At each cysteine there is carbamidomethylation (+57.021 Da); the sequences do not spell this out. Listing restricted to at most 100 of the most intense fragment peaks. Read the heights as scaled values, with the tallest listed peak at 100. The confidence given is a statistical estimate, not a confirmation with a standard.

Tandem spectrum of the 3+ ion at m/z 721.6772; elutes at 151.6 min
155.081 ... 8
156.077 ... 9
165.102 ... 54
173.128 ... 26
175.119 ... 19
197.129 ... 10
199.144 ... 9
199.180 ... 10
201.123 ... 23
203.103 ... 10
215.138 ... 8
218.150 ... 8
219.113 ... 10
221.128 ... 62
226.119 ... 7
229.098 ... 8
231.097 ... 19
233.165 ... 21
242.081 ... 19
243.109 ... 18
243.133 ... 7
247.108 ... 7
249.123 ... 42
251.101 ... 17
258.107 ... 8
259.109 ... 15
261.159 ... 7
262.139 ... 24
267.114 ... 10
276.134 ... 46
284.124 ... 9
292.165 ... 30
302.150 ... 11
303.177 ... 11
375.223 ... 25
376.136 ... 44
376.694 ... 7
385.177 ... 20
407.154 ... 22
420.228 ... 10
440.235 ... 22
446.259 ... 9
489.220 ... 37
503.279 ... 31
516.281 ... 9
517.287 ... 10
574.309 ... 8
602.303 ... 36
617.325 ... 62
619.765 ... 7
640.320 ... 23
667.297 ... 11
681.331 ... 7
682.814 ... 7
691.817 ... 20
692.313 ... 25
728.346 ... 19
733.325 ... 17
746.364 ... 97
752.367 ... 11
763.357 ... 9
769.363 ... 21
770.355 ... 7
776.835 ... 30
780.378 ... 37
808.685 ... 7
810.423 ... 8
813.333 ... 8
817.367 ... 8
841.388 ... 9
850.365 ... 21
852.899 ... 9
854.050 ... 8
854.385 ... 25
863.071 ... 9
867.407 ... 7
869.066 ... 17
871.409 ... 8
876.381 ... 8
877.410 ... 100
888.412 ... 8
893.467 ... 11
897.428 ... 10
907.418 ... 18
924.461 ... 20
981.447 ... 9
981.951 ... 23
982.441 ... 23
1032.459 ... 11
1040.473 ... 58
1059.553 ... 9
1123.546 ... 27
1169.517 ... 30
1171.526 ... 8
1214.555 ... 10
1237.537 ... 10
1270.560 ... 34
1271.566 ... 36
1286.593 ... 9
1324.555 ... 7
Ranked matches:
- YKPM(ox)MIITEYMENGALDK, probability 65%
- YKPMM(ox)IITEYMENGALDK, probability 35%
Protein: Ephrin type-A receptor 2 (EPHA2, P29317)
Location: 685-702
Taxon: Homo sapiens
Observed mass: 2162.010 Da
What each peak is, assuming the first: internal NGA (243.109); y2 (262.139); b2 (292.165); y3 (375.223); internal PM(ox)M (376.136); y4 (446.259); internal PM(ox)MI (489.220); y5 (503.279); internal PM(ox)MII (602.303); y6 (617.325); b5 (667.297); y12 2+ (692.313); y7-H2O (728.346); y7 (746.364); b6-NH3 (763.357); b6 (780.378); b14-H2O 2+ (850.365); y8 (877.410); b7 (893.467); y9 (1040.473); b9-CH4SO (1059.553); b9 (1123.546); y10 (1169.517); y11 (1270.560); y11 isotope (1271.566); b10 (1286.593)

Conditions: Sample: Homo sapiens. Recorded for this sample: strain: LoVo. Proteins were subjected to digestion with trypsin. Tandem mass spectra were obtained by HCD.